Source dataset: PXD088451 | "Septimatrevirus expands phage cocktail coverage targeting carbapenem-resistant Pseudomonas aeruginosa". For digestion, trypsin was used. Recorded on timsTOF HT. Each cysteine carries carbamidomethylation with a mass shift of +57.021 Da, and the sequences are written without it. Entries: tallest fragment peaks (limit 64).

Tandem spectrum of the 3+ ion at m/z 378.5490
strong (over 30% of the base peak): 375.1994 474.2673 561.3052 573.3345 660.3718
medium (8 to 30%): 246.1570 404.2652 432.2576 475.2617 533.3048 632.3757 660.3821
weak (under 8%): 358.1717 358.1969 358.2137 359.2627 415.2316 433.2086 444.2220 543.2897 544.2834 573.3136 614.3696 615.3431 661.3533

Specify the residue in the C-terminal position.
Arginine, i.e. R.

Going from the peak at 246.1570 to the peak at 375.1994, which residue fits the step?
The spacing comes out at 129.0424. That corresponds to glutamate (E), residue mass 129.0426.

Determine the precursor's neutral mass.
Result 1132.625 Da; calc: (m/z − 1.00728) × 3.

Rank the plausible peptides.
1. KFGVEVVEAR [0.99]

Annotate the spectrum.
246.1570 = y2+ | 358.1717 = y3-NH3+ | 375.1994 = y3+ | 404.2652 = a4+ | 415.2316 = b4-NH3+ | 432.2576 = b4+ | 433.2086 = FGVE internal | 474.2673 = y4+ | 533.3048 = a5+ | 543.2897 = b5-H2O+ | 544.2834 = b5-NH3+ | 561.3052 = b5+ | 573.3345 = y5+ | 632.3757 = a6+ | 660.3718 = b6+

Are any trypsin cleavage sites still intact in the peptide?
1, located after K1.

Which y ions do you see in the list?
y2, y3, y4 and y5.

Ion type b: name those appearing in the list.
b4, b5 and b6.

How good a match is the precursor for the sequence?
We calculate m/z 378.5486, so the error is +1.0 ppm.